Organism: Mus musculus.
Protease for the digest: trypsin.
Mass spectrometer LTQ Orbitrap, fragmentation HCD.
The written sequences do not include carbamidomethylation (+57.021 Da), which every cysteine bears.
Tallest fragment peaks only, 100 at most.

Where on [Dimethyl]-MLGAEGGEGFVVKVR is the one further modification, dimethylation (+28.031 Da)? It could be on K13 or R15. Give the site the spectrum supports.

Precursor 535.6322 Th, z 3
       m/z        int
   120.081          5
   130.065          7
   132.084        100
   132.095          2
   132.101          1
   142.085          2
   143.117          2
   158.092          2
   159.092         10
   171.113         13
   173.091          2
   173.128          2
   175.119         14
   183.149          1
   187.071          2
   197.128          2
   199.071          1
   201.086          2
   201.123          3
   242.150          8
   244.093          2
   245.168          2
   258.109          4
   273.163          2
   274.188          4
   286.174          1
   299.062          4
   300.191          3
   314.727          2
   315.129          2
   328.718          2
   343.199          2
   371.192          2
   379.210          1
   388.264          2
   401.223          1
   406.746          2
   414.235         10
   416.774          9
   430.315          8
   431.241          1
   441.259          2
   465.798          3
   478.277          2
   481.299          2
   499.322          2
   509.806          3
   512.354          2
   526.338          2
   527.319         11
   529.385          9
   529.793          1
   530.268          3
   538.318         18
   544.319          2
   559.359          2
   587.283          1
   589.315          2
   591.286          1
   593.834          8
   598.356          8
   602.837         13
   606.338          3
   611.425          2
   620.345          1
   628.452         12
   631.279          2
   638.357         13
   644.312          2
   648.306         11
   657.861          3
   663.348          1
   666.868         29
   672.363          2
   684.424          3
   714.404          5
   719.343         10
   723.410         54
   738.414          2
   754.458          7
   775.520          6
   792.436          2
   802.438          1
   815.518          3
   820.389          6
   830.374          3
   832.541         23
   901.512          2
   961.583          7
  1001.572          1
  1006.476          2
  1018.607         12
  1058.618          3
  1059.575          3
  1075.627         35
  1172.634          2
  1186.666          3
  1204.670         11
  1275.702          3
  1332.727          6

The evidence from y1 at 175.119 and y2 at 274.188 fits K13 and not R15. So it is K13: [Dimethyl]-MLGAEGGEGFVVK[Dimethyl]VR.

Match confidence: highly likely, 90%
Fragment ions:
120.081  F immonium
132.084  a1
143.117  int(LG-28)
158.092  y1-17
171.113  int(LG)
173.091  int(AE-28)
175.119  y1
187.071  int(EG)
201.086  int(AE)
242.150  int(LGA)
244.093  int(EGG)
245.168  a2
258.109  int(GAE)
273.163  b2
274.188  y2
314.727  y5^2
315.129  int(GAEG)
371.192  int(LGAE)
388.264  y6^2
401.223  b4
416.774  y7^2
430.315  y3
481.299  y8^2
509.806  y9^2
512.354  y4-17
529.385  y4
530.268  b5
538.318  y10^2
587.283  b6
593.834  y11-18^2
602.837  y11^2
611.425  y5-17
628.452  y5
638.357  y12^2
644.312  b7
657.861  y13-18^2
666.868  y13^2
714.404  y14-18^2
723.410  y14^2
775.520  y6
815.518  y7-17
830.374  b9
832.541  y7
961.583  y8
1001.572  y9-17
1018.607  y9
1075.627  y10
1186.666  y11-18
1204.670  y11
1275.702  y12
1332.727  y13